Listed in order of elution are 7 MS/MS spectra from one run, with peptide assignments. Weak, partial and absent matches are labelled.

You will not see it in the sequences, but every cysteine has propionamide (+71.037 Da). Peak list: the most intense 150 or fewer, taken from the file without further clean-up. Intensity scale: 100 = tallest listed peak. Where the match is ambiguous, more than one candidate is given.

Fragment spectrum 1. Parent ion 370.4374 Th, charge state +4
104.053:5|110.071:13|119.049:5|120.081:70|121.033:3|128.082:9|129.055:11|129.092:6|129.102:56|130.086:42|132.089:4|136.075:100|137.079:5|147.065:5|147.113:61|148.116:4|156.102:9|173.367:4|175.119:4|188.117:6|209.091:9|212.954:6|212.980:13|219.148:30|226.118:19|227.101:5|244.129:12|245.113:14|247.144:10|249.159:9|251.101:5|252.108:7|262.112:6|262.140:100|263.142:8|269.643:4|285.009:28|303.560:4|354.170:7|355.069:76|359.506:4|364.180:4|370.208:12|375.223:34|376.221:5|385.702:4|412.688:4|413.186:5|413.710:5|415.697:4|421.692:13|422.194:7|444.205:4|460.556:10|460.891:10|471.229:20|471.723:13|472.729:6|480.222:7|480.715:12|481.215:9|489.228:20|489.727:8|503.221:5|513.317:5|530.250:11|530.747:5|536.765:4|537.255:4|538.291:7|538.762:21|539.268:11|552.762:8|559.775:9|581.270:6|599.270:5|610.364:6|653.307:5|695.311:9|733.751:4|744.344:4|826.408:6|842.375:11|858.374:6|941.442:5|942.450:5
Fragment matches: 110.071 is immonium H; 120.081 is immonium F; 129.102 is y1-H2O; 130.086 is y1-NH3; 136.075 is immonium Y; 137.079 is immonium Y 13C; 147.113 is y1; 148.116 is y1 13C; 188.117 is y3(2+); 219.148 is a2; 244.129 is y2-H2O; 245.113 is y2-NH3; 247.144 is b2; 252.108 is int(NH); 262.140 is y2; 263.142 is y2 13C; 269.643 is y4(2+); 354.170 is y6-NH3(2+); 375.223 is y3; 413.710 is b7(2+); 444.205 is int(KEAD); 460.556 is y11(3+); 460.891 is y11(3+) 13C; 471.229 is b8(2+); 538.291 is y4; 552.762 is b9(2+); 559.775 is y9(2+); 653.307 is y5; 826.408 is b7; 941.442 is b8; 942.450 is b8 13C
Candidate sequences:
1) VFNHKEADYIDK [0.99]
Modified residues: none
Theoretical neutral mass: 1477.7201 Da
Backbone bonds with an ion: 8 of 11
Source protein: Zeta-crystallin (CRYZ, O97764)
Observed mass: 1477.720 Da
Stretches of unproven order: H4-A7

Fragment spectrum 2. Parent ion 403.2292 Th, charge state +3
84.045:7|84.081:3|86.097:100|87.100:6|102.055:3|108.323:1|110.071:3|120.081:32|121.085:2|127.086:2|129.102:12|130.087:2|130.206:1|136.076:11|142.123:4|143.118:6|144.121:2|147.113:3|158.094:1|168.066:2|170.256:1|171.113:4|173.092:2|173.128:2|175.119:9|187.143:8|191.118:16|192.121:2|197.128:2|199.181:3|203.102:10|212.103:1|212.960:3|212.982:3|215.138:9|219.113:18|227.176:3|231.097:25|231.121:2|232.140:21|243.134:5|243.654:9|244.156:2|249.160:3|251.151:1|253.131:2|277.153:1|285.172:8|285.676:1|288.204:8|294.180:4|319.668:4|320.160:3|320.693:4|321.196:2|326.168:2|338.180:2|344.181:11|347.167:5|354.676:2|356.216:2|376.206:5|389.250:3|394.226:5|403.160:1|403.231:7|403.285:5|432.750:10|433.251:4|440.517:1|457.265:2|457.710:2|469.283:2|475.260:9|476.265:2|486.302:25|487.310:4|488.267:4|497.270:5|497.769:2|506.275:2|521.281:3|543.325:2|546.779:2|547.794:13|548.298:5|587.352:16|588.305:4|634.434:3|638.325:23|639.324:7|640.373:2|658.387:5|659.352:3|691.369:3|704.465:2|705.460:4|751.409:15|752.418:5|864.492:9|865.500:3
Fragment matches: 84.045 is immonium E-H2O; 84.081 is immonium K-NH3; 86.097 is immonium L/I; 87.100 is immonium L/I 13C; 102.055 is immonium E; 136.076 is immonium Y; 158.094 is y1-NH3; 175.119 is y1; 187.143 is a2; 197.128 is b2-H2O; 199.181 is int(LL-CO); 203.102 is int(TE-CO); 215.138 is b2; 227.176 is int(LL); 231.097 is int(TE); 232.140 is y2; 243.134 is int(EL); 249.160 is int(LY-CO); 277.153 is int(LY); 319.668 is y5(2+); 326.168 is b3-H2O; 344.181 is b3; 347.167 is y3; 356.216 is int(ELL); 376.206 is y6(2+); 432.750 is y7(2+); 433.251 is y7(2+) 13C; 457.265 is b4; 475.260 is y4; 476.265 is y4 13C; 488.267 is y8-H2O(2+); 497.270 is y8(2+); 497.769 is y8(2+) 13C; 547.794 is y9(2+); 548.298 is y9(2+) 13C; 638.325 is y5; 639.324 is y5 13C; 751.409 is y6; 752.418 is y6 13C; 864.492 is y7; 865.500 is y7 13C
Candidate sequences:
1) ITELLYKDGR [0.99]
Modified residues: none
Theoretical neutral mass: 1206.6608 Da
Backbone bonds with an ion: 9 of 9
Source protein: Leucine-rich PPR motif-containing protein, mitochondrial (LRPPRC, A0AAA9SR44)
Observed mass: 1206.666 Da
Stretches of unproven order: none

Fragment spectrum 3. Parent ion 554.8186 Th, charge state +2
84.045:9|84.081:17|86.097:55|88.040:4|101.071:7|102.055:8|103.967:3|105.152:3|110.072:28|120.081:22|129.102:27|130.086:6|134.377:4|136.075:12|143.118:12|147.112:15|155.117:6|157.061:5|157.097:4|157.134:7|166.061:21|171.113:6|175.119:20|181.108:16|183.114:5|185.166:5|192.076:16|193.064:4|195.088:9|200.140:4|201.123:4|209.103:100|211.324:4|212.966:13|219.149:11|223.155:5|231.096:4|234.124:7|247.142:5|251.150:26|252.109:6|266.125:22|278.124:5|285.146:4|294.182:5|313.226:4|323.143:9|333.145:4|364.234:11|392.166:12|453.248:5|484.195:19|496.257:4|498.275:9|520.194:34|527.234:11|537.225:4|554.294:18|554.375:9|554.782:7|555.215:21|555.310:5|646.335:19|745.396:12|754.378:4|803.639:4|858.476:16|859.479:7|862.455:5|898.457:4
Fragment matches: 86.097 is immonium L/I; 110.072 is immonium H; 175.119 is y1; 223.155 is a2; 251.150 is b2; 364.234 is b3; 498.275 is y8(2+); 646.335 is y5; 745.396 is y6; 858.476 is y7; 859.479 is y7 13C
Candidate sequences:
1) IHLVPCSLR [0.95]
Modified residues: only the fixed ones
Theoretical neutral mass: 1107.6223 Da
Backbone bonds with an ion: 5 of 8
Source protein: Aromatic-L-amino-acid decarboxylase (DDC, P27718)
Observed mass: 1107.623 Da
Stretches of unproven order: P5-L8

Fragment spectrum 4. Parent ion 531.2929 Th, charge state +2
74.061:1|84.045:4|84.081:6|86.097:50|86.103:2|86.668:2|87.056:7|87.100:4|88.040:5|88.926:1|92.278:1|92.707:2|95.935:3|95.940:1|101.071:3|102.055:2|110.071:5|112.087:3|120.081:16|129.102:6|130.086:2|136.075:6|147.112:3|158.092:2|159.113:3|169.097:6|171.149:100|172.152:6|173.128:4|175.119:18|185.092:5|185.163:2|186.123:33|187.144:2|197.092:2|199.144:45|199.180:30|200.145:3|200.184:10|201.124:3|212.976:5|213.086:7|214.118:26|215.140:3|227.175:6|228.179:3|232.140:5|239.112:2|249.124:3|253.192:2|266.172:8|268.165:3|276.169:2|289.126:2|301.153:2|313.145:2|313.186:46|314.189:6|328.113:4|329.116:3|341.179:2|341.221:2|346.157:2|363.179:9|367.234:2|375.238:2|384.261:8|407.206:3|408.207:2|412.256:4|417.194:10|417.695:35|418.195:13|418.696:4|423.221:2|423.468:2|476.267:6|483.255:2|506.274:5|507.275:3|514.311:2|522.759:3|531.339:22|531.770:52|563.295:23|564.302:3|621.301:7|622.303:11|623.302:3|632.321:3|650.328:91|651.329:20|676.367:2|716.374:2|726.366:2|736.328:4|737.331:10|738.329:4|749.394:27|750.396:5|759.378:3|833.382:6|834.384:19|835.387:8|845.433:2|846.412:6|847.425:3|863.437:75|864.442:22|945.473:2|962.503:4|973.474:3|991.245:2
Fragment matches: 86.097 is immonium L/I; 87.056 is immonium N; 112.087 is immonium R-NH3; 158.092 is y1-NH3; 171.149 is a2; 172.152 is a2 13C; 173.128 is int(SI-CO); 175.119 is y1; 186.123 is int(VN-CO); 199.144 is b2; 201.124 is int(SI); 214.118 is int(VN); 232.140 is y2; 301.153 is int(NVS); 313.186 is b3; 314.189 is b3 13C; 346.157 is y3-NH3; 363.179 is y3; 384.261 is a4; 412.256 is b4; 423.221 is y8-H2O(2+); 476.267 is y4; 563.295 is y5; 564.302 is y5 13C; 632.321 is y6-H2O; 650.328 is y6; 651.329 is y6 13C; 749.394 is y7; 750.396 is y7 13C; 845.433 is y8-H2O; 846.412 is y8-NH3; 863.437 is y8; 864.442 is y8 13C; 945.473 is y9-NH3; 962.503 is y9
Candidate sequences:
1) VVNVSSIMGR [0.99]
Modified residues: none
Theoretical neutral mass: 1060.5699 Da
Backbone bonds with an ion: 9 of 9
Source protein: Retinol dehydrogenase 16 (all-trans) (RDH16, A0A3Q1N166)
Observed mass: 1060.571 Da
Stretches of unproven order: none

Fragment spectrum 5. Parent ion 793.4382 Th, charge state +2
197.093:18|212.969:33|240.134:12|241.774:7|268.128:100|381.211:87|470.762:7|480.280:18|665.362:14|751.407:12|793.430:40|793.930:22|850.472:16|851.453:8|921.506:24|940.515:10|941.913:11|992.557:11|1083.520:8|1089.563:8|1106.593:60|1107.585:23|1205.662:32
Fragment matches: 381.211 is y3; 480.280 is y4; 1089.563 is b10-NH3; 1106.593 is b10; 1205.662 is b11
Candidate sequences:
1) TEVVRSSLHPVFSK [0.60]
Observed mass: 1584.862 Da

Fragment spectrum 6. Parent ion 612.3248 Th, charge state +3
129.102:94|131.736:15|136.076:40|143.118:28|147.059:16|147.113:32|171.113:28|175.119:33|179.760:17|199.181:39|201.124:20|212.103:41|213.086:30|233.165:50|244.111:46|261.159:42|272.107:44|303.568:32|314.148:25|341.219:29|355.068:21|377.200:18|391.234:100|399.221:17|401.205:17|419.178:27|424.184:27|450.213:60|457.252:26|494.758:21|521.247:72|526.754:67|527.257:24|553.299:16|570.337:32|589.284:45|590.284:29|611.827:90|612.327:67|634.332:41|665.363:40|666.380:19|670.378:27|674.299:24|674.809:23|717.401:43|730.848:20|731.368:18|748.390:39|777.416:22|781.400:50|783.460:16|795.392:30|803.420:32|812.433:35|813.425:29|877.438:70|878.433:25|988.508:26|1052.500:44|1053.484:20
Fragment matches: 143.118 is a2; 171.113 is b2; 175.119 is y1; 399.221 is b4; 401.205 is int(AVET); 450.213 is y4; 457.252 is y5-CH4SO; 494.758 is y9-CH4SO(2+); 521.247 is y5; 526.754 is y9(2+); 527.257 is y9(2+) 13C; 570.337 is y6-CH4SO; 634.332 is y6; 670.378 is b7; 717.401 is y7-CH4SO; 781.400 is y7; 783.460 is b8; 988.508 is y9-CH4SO; 1052.500 is y9
Candidate sequences:
1) VAVETLGIPCFLAGM[Oxidation]AR [0.99]
Modified residues: oxidation on M15
Theoretical neutral mass: 1833.9481 Da
Backbone bonds with an ion: 9 of 16
Source protein: 2-hydroxyacyl-CoA lyase 2 (ILVBL, A6QQT9)
Observed mass: 1833.953 Da
Stretches of unproven order: V1-A2, V3-E4, T5-G7, P9-C10, G14-A16
Further peaks fit a co-eluting peptide: KIPNPDFFEDLEPFK, charge 3, m/z 612.65; its peaks: 147.113 is y1; 391.234 is y3; 665.363 is b6; 748.390 is y6; 812.433 is b7

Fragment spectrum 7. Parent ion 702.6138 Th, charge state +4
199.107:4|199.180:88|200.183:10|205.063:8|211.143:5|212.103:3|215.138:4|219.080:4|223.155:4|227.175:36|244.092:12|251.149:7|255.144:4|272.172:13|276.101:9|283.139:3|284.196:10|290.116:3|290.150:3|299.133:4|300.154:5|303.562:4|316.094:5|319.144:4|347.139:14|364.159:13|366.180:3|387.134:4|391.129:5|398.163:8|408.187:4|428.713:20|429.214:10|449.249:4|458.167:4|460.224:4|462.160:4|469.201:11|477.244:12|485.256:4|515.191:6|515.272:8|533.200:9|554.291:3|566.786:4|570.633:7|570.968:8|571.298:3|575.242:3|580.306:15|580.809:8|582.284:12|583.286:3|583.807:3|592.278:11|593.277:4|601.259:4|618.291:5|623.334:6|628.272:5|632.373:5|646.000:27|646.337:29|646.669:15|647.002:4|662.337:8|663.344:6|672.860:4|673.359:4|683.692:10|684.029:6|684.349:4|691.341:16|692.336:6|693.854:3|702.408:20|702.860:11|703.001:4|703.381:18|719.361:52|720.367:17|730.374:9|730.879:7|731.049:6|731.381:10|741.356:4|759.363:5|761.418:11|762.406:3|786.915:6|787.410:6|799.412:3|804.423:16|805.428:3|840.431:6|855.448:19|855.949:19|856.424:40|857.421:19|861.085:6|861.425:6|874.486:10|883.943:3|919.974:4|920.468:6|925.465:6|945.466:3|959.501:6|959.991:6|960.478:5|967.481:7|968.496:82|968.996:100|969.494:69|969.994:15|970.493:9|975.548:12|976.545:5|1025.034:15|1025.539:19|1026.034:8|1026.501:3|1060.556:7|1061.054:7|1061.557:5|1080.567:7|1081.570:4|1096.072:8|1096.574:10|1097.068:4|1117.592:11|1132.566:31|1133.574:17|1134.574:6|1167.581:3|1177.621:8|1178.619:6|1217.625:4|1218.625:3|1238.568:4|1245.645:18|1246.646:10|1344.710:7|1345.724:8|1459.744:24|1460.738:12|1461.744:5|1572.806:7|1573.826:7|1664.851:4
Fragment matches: 199.180 is a2; 200.183 is a2 13C; 205.063 is int(GM[Oxidation]); 211.143 is int(IP); 219.080 is int(M[Oxidation]A); 223.155 is int(HI-CO); 227.175 is b2; 244.092 is int(GEG); 251.149 is int(HI); 255.144 is y2-NH3; 272.172 is y2; 276.101 is int(GM[Oxidation]A); 284.196 is b3; 290.116 is int(M[Oxidation]AA); 300.154 is int(LGE); 347.139 is int(GM[Oxidation]AA); 364.159 is int(PEH); 391.129 is int(GEGM[Oxidation]); 428.713 is y7(2+); 429.214 is y7(2+) 13C; 477.244 is int(IPEH); 485.256 is y8(2+); 515.272 is y4; 566.786 is y9(2+); 570.633 is y14(3+); 570.968 is y14(3+) 13C; 571.298 is y14(3+) 13C2; 623.334 is y10(2+); 646.000 is y16(3+); 646.337 is y16(3+) 13C; 646.669 is y16(3+) 13C2; 647.002 is y16(3+) 13C3; 662.337 is y5; 663.344 is y5 13C; 672.860 is y11(2+); 673.359 is y11(2+) 13C; 683.692 is y17(3+); 684.029 is y17(3+) 13C; 691.341 is int(PEHIDV); 719.361 is y6; 720.367 is y6 13C; 730.374 is y12(2+); 730.879 is y12(2+) 13C; 731.049 is y19(3+); 731.381 is y19(3+) 13C; 741.356 is b8-H2O; 759.363 is b8; 786.915 is y13(2+); 787.410 is y13(2+) 13C; 855.448 is y14(2+); 855.949 is y14(2+) 13C; 856.424 is y7; 857.421 is y7 13C; 861.085 is y23(3+); 861.425 is y23(3+) 13C; 919.974 is b17(2+); 920.468 is b17(2+) 13C; 959.501 is y16-H2O(2+); 959.991 is y16-NH3(2+); 968.496 is y16(2+); 968.996 is y16(2+) 13C; 969.494 is y16(2+) 13C2; 969.994 is y16(2+) 13C3; 1025.034 is y17(2+); 1025.539 is y17(2+) 13C; 1026.034 is y17(2+) 13C2; 1060.556 is y18(2+); 1061.054 is y18(2+) 13C; 1061.557 is y18(2+) 13C2; 1096.072 is y19(2+); 1096.574 is y19(2+) 13C; 1097.068 is y19(2+) 13C2; 1132.566 is y9; 1133.574 is y9 13C; 1134.574 is y9 13C2; 1245.645 is y10; 1246.646 is y10 13C; 1344.710 is y11; 1345.724 is y11 13C; 1459.744 is y12; 1460.738 is y12 13C; 1461.744 is y12 13C2; 1572.806 is y13
Candidate sequences:
1) ILGEGM[Oxidation]AAIPEHIDVIYLHGFGWPR [0.99]
Modified residues: oxidation on M6
Theoretical neutral mass: 2806.4265 Da
Backbone bonds with an ion: 18 of 24
Source protein: Peroxisomal bifunctional enzyme (EHHADH, A0AAA9SND8)
Observed mass: 2806.426 Da
Stretches of unproven order: E4-M6, P10-E11, G22-W23, P24-R25

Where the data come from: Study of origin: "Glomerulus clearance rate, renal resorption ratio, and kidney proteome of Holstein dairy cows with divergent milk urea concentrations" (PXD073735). Material from Bos taurus was analysed. The sample: strain: German Holstein; material: kidney cortex and medulla; medium: total mixed ration, 15% crude protein. The digest was prepared with trypsin. The measurements were made on Q Exactive HF.